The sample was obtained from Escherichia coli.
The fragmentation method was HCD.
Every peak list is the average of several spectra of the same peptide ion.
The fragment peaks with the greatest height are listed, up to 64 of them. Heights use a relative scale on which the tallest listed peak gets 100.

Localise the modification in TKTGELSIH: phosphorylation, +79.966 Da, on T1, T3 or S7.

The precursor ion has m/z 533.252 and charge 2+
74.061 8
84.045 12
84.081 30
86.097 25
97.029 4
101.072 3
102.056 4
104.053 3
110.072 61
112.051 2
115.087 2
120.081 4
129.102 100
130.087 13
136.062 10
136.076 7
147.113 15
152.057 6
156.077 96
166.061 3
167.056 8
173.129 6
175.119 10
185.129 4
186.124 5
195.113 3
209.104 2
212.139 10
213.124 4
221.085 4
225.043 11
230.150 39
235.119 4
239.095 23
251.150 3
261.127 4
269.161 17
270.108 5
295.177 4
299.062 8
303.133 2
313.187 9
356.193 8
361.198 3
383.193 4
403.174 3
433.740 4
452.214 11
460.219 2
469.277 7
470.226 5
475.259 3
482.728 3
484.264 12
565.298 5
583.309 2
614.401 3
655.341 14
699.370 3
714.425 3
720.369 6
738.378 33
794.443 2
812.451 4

The modification is placed on T3, which gives TKT[Phospho]GELSIH. b2 at 230.150 and y8^2 at 482.728 can be explained by T3 but not by T1. The ions y3 at 356.193, y4 at 469.277 and y6 at 655.341 fit T3 and not S7.

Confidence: very high, 99%
Ion assignments: y1 (156.077); Imm-H (110.072); b2 (230.150); y7-H3PO4 (738.378); Imm-K-NH3 (84.081); Imm-L/I (86.097); y2 (269.161); y6 (655.341); Imm-E-H2O (84.045); prec-H3PO4^2 (484.264); b2-H2O (212.139); b3-H3PO4 (313.187); y3 (356.193); a1 (74.061); y4 (469.277); b2-NH3 (213.124); y8-H3PO4^2 (433.740); b8-H3PO4 (812.451); Imm-E (102.056); b7-H3PO4 (699.370); y2-H2O (251.150); y8^2 (482.728)